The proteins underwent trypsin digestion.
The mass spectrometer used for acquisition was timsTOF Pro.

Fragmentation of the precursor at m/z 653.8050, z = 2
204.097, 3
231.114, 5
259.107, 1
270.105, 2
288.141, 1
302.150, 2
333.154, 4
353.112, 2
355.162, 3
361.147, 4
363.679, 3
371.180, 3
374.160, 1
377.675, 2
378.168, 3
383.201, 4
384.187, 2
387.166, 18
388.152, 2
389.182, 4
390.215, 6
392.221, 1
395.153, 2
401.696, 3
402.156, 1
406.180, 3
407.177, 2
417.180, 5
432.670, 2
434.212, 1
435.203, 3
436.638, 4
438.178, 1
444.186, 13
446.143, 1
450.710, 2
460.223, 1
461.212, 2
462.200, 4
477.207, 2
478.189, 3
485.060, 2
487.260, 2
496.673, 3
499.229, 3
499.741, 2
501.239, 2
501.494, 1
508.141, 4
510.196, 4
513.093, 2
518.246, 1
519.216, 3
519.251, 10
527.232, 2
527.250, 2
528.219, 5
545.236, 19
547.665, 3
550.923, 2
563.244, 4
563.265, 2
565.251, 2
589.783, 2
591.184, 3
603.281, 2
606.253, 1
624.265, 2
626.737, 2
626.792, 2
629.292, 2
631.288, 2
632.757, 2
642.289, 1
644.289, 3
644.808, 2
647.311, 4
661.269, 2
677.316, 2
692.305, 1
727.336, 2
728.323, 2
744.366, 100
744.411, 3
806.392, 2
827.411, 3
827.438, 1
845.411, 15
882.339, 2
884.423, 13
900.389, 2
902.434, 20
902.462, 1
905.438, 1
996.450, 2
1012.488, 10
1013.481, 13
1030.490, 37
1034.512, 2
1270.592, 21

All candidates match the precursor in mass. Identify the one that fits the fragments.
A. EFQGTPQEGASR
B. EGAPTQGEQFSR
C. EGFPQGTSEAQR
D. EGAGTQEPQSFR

A, sequence EFQGTPQEGASR.

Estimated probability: 0.99
Peaks accounted for: 259.107 is b2-H2O, 333.154 is int FQG, 355.162 is int PQE, 363.679 is y7-H2O 2+, 384.187 is int QGTP, 387.166 is b3-H2O, 388.152 is b3-NH3, 390.215 is y4, 444.186 is b4-H2O, 462.200 is b4, 501.239 is y5-H2O, 519.251 is y5, 545.236 is b5-H2O, 563.244 is b5, 629.292 is y6-H2O, 642.289 is b6-H2O, 644.808 is precursor-H2O 2+, 647.311 is y6, 727.336 is y7-NH3, 744.366 is y7, 827.411 is y8-H2O, 845.411 is y8, 884.423 is y9-H2O, 902.434 is y9, 1012.488 is y10-H2O, 1030.490 is y10